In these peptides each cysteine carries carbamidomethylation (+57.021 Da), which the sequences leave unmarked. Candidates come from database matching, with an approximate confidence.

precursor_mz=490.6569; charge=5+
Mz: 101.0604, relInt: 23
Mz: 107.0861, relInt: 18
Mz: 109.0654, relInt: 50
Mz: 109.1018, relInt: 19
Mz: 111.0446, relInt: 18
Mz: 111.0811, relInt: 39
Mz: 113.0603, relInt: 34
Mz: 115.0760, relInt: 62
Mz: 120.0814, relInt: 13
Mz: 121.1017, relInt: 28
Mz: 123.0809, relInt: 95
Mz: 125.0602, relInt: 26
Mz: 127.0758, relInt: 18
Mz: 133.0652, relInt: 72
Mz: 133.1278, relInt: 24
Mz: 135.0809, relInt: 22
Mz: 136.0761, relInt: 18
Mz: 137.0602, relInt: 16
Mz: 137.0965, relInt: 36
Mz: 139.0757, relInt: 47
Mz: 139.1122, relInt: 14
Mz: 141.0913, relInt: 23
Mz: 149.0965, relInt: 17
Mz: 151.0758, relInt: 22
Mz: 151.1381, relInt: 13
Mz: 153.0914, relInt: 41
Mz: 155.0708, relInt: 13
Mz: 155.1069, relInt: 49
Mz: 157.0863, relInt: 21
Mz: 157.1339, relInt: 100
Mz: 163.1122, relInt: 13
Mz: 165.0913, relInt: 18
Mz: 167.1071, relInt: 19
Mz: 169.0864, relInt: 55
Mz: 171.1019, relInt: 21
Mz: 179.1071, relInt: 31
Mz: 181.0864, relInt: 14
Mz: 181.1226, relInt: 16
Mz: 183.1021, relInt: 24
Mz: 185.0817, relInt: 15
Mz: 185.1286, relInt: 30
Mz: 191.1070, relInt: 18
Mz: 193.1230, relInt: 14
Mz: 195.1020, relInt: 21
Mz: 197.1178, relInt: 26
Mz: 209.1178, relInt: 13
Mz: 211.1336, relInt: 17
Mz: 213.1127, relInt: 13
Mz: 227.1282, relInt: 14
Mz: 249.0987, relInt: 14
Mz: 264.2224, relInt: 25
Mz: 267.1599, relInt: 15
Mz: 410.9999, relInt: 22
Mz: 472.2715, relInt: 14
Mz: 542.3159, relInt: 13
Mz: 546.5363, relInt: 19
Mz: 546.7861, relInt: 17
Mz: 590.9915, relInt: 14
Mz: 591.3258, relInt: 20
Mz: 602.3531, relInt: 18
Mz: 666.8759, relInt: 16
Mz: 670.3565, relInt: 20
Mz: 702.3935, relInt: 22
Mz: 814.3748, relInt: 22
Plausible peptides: {"ALEEAM[+15.9949]EQKAELERLNKQFR": "60%"}
Peak assignments: 157.1339: a2, 185.1286: b2, 814.3748: b14-NH3²⁺, 702.3935: y11²⁺, 602.3531: y9²⁺, 666.8759: y10²⁺, 120.0814: immonium F

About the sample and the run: Origin (species): Homo sapiens. The sample: strain: Kit225; material: T-cells; silac mix: unstimulated (light), IL-2 5 min (medium), IL-15 5 min (heavy); method: triple SILAC, Q Exactive; extract: phosphotyrosine immunoprecipitation. Digestion was done with trypsin. Peptide fragmentation: HCD.